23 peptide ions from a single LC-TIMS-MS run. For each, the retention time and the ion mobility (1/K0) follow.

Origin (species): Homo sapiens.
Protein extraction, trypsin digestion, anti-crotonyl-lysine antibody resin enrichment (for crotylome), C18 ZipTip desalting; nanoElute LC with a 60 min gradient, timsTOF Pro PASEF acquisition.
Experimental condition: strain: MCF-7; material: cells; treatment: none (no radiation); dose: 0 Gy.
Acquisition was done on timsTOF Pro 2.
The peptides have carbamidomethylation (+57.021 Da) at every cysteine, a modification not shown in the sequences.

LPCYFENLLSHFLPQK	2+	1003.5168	82.9	1.255
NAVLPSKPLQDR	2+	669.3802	13.3	0.983
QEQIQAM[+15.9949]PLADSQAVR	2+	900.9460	23.9	1.110
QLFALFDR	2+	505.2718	57.6	0.862
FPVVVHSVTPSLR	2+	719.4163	37.5	1.041
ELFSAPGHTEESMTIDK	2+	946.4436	32.5	1.169
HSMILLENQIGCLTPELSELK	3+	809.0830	73.8	0.951
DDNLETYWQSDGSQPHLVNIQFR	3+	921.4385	66.2	0.990
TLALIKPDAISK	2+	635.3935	30.2	0.997
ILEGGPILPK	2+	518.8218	34.5	0.889
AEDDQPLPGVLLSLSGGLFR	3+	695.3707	87.5	1.007
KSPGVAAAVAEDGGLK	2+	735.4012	16.8	1.024
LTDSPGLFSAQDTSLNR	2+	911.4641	41.7	1.136
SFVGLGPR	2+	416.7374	22.8	0.779
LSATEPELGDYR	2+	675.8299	27.9	0.983
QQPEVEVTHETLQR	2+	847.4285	15.2	1.134
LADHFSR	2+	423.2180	3.9	0.806
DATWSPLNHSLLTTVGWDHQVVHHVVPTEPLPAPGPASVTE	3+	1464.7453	74.8	1.207
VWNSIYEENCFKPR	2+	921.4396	33.8	1.189
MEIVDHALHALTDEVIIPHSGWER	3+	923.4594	72.0	1.113
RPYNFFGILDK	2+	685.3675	52.2	0.983
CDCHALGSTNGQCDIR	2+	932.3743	8.3	1.101
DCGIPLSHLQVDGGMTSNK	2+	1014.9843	42.2	1.174